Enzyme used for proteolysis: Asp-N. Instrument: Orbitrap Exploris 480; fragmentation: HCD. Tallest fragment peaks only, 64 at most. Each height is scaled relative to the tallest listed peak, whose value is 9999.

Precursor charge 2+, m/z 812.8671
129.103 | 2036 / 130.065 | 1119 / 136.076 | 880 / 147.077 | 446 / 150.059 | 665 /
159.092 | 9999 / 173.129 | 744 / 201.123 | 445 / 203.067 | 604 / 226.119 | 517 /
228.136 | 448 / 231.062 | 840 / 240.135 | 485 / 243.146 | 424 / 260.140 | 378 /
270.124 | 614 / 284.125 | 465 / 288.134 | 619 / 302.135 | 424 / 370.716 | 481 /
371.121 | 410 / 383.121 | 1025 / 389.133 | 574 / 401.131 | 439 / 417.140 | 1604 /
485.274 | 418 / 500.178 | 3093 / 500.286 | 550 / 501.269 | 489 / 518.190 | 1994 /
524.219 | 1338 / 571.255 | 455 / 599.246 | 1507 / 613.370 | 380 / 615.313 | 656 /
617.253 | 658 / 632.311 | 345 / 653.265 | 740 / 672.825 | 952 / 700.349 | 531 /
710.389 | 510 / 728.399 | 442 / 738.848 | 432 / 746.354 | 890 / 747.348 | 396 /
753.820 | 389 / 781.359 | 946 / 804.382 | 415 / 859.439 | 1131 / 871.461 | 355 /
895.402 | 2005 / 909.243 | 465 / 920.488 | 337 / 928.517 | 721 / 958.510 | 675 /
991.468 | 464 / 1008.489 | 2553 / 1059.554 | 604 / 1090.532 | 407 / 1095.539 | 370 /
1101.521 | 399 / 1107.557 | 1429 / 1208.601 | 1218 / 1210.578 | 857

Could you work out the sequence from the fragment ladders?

Since the precursor at m/z 812.8671 has charge 2+, its neutral mass is 1623.720 Da.

y series, C-terminal end first, starting from the mass of water plus a proton (19.018):
y1 150.059: +131.041 = M
y? 524.219: +374.160 = unidentified residues
y? 653.265: +129.046 = E
y? 781.359: +128.094 = K
y? 895.402: +114.043 = N
y? 1008.489: +113.087 = L/I
y? 1107.557: +99.068 = V
y? 1208.601: +101.044 = T
From the final y ion to the whole peptide (MH+): 416.13 = unidentified residues

b series, read from the N-terminus, starting from a proton (1.007):
b2 231.062: +230.055 = maybe D + D
b3 417.140: +186.078 = W
b4 518.190: +101.050 = T
b5 617.253: +99.063 = V
b? 1101.521: +484.268 = unidentified residues

Sequence with mass gaps: {230.055}WTVLNKE{374.160}M. Read L as L or I.

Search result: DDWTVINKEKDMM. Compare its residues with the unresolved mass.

DD accounts for the 230.055 gap (calc. 230.054).
KDM accounts for the 374.160 gap (calc. 374.162).
The whole peptide comes to 1623.727 Da, against 1623.720 measured.

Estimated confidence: 99%
Peaks accounted for: 150.059 = y(1), 159.092 = Imm-W, 173.129 = int. TV-CO, 201.123 = int. TV, 203.067 = a(2), 228.136 = int. IN, 231.062 = b(2), 243.146 = int. NK, 260.140 = int. WT-CO, 270.124 = int. WT-H2O, 288.134 = int. WT, 417.140 = b(3), 485.274 = int. INKE, 500.178 = b(4)-H2O, 500.286 = int. WTVI, 501.269 = int. KEKD, 518.190 = b(4), 524.219 = y(4), 599.246 = b(5)-H2O, 615.313 = b(10)++, 617.253 = b(5), 653.265 = y(5), 672.825 = b(11)++, 746.354 = y(12)-H2O++, 781.359 = y(6), 895.402 = y(7), 991.468 = y(8)-NH3, 1008.489 = y(8), 1090.532 = y(9)-NH3, 1101.521 = b(9), 1107.557 = y(9), 1208.601 = y(10)